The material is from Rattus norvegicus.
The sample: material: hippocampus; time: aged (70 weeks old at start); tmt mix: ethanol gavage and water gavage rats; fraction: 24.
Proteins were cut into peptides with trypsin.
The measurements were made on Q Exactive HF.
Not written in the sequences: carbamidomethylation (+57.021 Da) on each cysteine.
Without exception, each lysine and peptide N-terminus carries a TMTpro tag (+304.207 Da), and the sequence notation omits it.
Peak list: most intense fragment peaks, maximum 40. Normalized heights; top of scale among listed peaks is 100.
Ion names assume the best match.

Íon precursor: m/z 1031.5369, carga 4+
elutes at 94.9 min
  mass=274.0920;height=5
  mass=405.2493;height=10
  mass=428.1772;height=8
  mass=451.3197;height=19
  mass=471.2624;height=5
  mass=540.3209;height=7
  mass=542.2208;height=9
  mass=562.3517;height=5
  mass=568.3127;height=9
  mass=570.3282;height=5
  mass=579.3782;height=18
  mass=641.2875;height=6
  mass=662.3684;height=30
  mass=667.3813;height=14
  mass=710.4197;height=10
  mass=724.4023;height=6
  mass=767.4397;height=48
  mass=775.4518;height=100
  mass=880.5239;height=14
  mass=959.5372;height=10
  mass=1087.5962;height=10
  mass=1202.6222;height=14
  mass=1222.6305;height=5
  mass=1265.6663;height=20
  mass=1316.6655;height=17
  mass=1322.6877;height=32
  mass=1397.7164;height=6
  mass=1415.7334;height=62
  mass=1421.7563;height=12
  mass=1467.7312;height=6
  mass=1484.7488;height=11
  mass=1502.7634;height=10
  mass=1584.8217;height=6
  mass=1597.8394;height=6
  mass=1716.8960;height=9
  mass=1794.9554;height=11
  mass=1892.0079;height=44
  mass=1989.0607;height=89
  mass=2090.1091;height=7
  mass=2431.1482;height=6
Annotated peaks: 775.4518 = b4, 1989.0607 = y15, 1415.7334 = b10, 767.4397 = y4, 1892.0079 = y14, 1322.6877 = y9, 662.3684 = b3, 1265.6663 = y8, 451.3197 = y1, 579.3782 = y2, 1316.6655 = b9, 880.5239 = y5, 667.3813 = internal PPPLYV, 1202.6222 = b8, 1421.7563 = y10, 1484.7488 = b11-H2O, 1794.9554 = y13, 1502.7634 = b11, 959.5372 = b6, 405.2493 = internal PPPL, 1087.5962 = b7, 710.4197 = y3, 542.2208 = internal PSQDN, 568.3127 = internal PPPLY, 1716.8960 = b13, 428.1772 = internal PSQD, 2090.1091 = y16, 1597.8394 = b12-H2O, 1584.8217 = y11, 1397.7164 = b10-H2O, 641.2875 = internal PSQDNV, 562.3517 = y2-NH3, 570.3282 = internal PPLYV, 471.2624 = internal PPLY
Best hit: ELDLPSQDNVSLTSTETPPPLYVGPCQLGMQK
Est. probability: 0.99
Other candidates: none found
PTMs: only the fixed ones | Precursor error: +0.8 ppm | Cleavages seen: 22 of 31 | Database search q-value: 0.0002 | Protein's organism: Rattus norvegicus | Observed mass: 4122.118 Da | Order not fixed by the main ion series: E1-D3, P5-S6, L12-T13, S14-E16, P20-L21, P25-Q27